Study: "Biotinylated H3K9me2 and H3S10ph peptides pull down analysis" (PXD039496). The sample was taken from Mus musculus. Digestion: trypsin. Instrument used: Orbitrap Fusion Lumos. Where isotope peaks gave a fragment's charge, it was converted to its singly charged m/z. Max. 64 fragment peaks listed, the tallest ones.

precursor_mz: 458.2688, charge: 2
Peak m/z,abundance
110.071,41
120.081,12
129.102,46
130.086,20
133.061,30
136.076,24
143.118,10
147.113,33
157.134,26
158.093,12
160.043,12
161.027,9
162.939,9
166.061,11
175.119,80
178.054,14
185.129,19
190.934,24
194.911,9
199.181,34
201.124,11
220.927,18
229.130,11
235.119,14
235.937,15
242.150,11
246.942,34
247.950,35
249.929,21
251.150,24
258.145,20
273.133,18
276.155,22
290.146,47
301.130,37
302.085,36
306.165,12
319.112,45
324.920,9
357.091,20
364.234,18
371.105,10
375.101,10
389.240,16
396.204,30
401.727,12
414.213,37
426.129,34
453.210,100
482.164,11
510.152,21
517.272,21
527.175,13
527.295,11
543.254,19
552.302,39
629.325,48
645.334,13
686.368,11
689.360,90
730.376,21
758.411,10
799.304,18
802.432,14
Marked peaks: 147.113: y(1) +K, 276.155: y(2) +E, 389.240: y(3) +L, 552.302: y(4) +Y, 689.360: y(5) +H, 802.432: y(6) +L, 401.727: y(6)++, 364.234: b(3) +ILH, 527.295: b(4) +Y, 129.102: y(1)-H2O, 130.086: y(1)-NH3, 258.145: y(2)-H2O, 199.181: a(2), 414.213: internal LHY, 543.254: internal HYLE, 110.071: imm. H, 136.076: imm. Y
Suggested sequence: ILHYLEK
Confidence: 0.99
PTMs: none | Elemental formula: C44H70N10O11 | Theoretical neutral mass: 914.5226 Da | Intensity explained: 32% | Bonds covered: 6 of 6 | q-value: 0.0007 | Neutral mass: 914.523 Da | Peptide ends: one end was not made by the enzyme | Order not shown by the fragments: none